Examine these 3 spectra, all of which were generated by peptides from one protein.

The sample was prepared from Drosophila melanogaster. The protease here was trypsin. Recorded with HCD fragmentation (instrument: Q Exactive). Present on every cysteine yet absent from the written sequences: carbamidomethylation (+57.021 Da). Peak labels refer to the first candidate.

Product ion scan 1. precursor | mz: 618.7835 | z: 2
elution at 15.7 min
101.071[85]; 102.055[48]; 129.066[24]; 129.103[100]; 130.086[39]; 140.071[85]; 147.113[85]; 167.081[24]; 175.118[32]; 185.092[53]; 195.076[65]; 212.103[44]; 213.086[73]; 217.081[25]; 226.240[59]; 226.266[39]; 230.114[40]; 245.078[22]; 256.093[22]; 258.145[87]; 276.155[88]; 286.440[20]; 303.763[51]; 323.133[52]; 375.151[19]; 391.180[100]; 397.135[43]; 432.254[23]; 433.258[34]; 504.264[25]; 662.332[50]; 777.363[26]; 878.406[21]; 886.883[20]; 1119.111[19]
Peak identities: 147.113 y1 +K | 276.155 y2 +E | 391.180 y3 +D | 504.264 y4 +I | 662.332 y6 +SA | 777.363 y7 +D | 878.406 y8 +T | 129.103 y1-H2O | 130.086 y1-NH3 | 258.145 y2-H2O | 213.086 b2-H2O | 102.055 a1 | 375.151 int. TDSA | 101.071 immonium Q
Call: ETQTDSAIDEK, probability 0.99

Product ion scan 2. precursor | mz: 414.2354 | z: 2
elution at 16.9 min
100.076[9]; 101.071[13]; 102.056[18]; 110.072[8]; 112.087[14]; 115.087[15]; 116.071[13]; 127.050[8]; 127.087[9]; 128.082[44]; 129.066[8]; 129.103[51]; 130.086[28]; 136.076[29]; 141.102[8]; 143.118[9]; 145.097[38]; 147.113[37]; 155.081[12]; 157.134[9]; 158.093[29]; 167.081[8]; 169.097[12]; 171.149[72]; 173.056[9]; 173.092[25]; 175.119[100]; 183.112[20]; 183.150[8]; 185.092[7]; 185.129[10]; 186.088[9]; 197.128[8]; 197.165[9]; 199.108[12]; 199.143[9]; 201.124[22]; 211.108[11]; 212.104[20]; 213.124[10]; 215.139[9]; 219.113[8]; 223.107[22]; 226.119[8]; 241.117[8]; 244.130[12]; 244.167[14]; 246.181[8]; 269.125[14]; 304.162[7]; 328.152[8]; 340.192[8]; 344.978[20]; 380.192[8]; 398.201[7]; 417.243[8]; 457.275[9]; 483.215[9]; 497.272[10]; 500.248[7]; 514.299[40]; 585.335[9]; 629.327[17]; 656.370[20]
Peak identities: 147.113 y1 +K | 246.181 y2 +V | 457.275 y4 +PN | 514.299 y5 +G | 629.327 y6 +D | 199.143 b2 +VV | 129.103 y1-H2O | 130.086 y1-NH3 | 497.272 y5-NH3 | 171.149 a2 | 269.125 int. GPN
Call: VVDGPNVK, probability 0.99

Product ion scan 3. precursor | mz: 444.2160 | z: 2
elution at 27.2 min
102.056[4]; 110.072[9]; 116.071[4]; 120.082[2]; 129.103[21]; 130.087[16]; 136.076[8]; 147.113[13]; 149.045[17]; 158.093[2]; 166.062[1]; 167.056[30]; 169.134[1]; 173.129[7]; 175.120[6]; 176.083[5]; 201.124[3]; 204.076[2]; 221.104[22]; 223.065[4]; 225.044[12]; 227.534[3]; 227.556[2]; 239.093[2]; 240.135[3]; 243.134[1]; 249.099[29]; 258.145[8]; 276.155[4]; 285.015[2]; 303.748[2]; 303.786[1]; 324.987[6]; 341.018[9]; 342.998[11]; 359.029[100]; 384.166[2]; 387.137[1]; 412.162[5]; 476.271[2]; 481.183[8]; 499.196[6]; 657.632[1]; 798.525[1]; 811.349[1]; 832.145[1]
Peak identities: 147.113 y1 +K | 276.155 y2 +E | 476.271 y4 +SL | 249.099 b2 +(pyro)-QH | 412.162 b3 +Y | 499.196 b4 +S | 129.103 y1-H2O | 130.087 y1-NH3 | 258.145 y2-H2O | 481.183 b4-H2O | 221.104 a2 | 384.166 a3 | 102.056 immonium E | 110.072 immonium H | 136.076 immonium Y
Call: (pyro)-QHYSLEK, probability 0.99

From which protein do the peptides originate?
Stretchin-Mlck, isoform U (Strn-Mlck, A0A0B4KG35).